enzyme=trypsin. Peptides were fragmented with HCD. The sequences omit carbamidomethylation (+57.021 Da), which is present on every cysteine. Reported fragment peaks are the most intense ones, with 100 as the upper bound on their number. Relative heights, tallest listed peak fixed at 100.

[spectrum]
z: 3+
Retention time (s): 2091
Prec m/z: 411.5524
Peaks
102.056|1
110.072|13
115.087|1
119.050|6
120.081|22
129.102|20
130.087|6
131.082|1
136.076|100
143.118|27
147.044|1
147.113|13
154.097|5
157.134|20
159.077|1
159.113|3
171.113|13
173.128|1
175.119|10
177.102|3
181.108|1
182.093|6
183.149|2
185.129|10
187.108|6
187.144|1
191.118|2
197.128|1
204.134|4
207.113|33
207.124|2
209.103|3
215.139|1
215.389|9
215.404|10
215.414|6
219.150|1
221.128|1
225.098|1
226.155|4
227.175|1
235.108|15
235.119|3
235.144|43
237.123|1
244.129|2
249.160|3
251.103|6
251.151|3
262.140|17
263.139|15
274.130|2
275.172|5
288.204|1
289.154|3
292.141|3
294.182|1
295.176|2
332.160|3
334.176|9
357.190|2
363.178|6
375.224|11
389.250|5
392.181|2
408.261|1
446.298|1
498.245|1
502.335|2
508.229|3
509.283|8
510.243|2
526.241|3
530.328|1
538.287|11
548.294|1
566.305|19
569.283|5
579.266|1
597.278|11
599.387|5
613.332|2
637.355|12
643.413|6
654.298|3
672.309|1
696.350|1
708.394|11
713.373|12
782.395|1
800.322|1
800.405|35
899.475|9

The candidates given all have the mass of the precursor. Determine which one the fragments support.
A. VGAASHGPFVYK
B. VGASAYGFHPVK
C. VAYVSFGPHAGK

Option C.

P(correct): 0.99
Peak annotations:
y1	147.11
y2	204.13
y3	275.17
y5	509.28
y6	566.31
y7	713.37
y7²⁺	357.19
y8	800.41
y9	899.48
b2	171.11
b3	334.18
y1-H2O	129.10
y1-NH3	130.09
y2-NH3	187.11
y7-NH3	696.35
y8-H2O	782.40
a2	143.12
int(HA-CO)	181.11
int(AY-CO)	207.11
int(PH-CO)	207.12
int(HA)	209.10
int(AY)	235.11
int(PH)	235.12
int(YV-CO)	235.14
int(YV)	263.14
int(GPH)	292.14
int(GPHA)	363.18
imm H	110.07
imm F	120.08
imm Y	136.08
Probable co-eluting peptide: LAVYIDK, charge 2, m/z 411.24; its peaks: b2 185.13, y2 262.14, y3 375.22, y4 538.29, y5 637.36, y6 708.39